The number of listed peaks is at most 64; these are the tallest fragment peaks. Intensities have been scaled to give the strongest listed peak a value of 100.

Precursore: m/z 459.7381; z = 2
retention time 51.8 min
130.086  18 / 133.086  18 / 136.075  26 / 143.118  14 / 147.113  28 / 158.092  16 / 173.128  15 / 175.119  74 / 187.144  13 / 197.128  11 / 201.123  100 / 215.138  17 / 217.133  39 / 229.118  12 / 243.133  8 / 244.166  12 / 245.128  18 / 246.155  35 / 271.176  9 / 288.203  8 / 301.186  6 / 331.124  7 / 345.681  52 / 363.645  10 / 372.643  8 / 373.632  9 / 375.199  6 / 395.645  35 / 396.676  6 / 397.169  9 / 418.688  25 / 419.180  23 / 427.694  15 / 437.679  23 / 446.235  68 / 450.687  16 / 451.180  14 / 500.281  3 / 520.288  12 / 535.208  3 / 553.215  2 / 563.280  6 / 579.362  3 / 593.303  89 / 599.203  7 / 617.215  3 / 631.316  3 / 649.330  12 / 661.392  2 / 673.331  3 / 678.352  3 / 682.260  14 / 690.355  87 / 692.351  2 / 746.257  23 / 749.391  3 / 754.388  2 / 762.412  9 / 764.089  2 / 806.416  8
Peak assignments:
y_1 +R: 175.119
y_2 +A: 246.155
y_3 +Q(deam): 375.199
y_4 +A: 446.235
y_5 +F: 593.303
y_6 +P: 690.355
y_6^2+: 345.681
b_2 +DL: 229.118
y_1-NH3: 158.092
a_2: 201.123
int. PF-CO: 217.133
int. PF: 245.128
Ranking:
* DLPFAQ(deam)AR (prob. 0.99)
Modifications: deamidation on Q6; Elemental formula: C41H63N11O13; Theoretical neutral mass: 917.4607 Da; Precursor mass error: +1.1 ppm; Matched intensity: 53%; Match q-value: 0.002

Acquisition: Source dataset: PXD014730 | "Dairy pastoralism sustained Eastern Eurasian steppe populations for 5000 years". Recorded for this sample: organism: Homo sapiens (ancient); material: dental calculus; extract: demineralized, SP3 protein extraction. Protease used: trypsin. These spectra were measured on Q Exactive.